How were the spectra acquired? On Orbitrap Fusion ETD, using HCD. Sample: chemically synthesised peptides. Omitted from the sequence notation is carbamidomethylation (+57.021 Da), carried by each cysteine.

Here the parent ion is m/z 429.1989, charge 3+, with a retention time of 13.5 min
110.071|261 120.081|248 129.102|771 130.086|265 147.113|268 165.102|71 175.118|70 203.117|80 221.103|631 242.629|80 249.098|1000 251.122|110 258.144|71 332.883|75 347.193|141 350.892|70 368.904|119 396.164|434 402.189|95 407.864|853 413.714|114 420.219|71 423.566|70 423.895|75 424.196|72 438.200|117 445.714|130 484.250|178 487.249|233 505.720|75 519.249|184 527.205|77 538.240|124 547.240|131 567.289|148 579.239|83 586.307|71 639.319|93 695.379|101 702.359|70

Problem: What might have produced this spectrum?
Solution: [-17.0265]-QHFMKM[+15.9949]HAEK
Confidence: 0.85
Other possibilities: [-17.0265]-QHFM[+15.9949]KMHAEK [0.10]
The fragments leave the site open.

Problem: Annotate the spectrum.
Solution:
249.098: b2
407.864: prec-CH4SO³⁺
129.102: y1-H2O
221.103: a2
396.164: b3
147.113: y1
130.086: y1-NH3
110.071: Imm-H
120.081: Imm-F
487.249: y8-CH4SO²⁺
519.249: y8²⁺
484.250: y4
567.289: y5-CH4SO
347.193: y3
445.714: y7²⁺
413.714: y7-CH4SO²⁺
695.379: y6-CH4SO
242.629: y4²⁺
527.205: b4
505.720: b8²⁺
258.144: y2-H2O

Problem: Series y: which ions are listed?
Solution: y1, y3, y4, y7 and y8.

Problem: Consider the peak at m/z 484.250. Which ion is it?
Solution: The peak at m/z 484.250 is assigned to y4, which represents the last 4 residues (HAEK), charge 1+.

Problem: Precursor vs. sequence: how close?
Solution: Against the calculated m/z of 429.1987, the error is +0.4 ppm.

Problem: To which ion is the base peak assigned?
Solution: The peak at m/z 249.098 belongs to b2, i.e. the first 2 residues (QH), charge 1+.